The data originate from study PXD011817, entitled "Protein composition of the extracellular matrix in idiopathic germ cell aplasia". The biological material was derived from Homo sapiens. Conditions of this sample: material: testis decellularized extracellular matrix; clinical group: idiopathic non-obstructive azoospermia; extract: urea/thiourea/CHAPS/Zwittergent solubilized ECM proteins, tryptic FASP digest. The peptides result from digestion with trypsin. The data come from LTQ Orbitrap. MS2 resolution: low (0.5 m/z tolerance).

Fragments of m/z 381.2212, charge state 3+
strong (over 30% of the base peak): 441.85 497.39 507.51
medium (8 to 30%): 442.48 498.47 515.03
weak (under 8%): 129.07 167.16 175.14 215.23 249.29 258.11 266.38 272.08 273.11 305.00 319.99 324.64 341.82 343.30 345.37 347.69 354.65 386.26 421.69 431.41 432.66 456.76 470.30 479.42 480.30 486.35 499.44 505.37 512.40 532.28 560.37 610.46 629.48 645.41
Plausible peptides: {"KMGSQLPKPR": "probable"}
Calculated mass: 1140.6437 Da; Matched intensity: 62%; Bond coverage: 5 of 9; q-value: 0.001; Protein match: Fetal and adult testis-expressed transcript protein (FATE1, Q969F0); Species: Homo sapiens; Measured neutral mass: 1140.642 Da; Stretches of unproven order: G3-Q5, P7-K8, P9-R10
Marked peaks: y2 = 272.08 | y8^2+ = 441.85 | y4 = 497.39 | y4 M+1 = 498.47 | y9^2+ = 507.51 | b5 = 532.28 | y5 = 610.46 | b6 = 645.41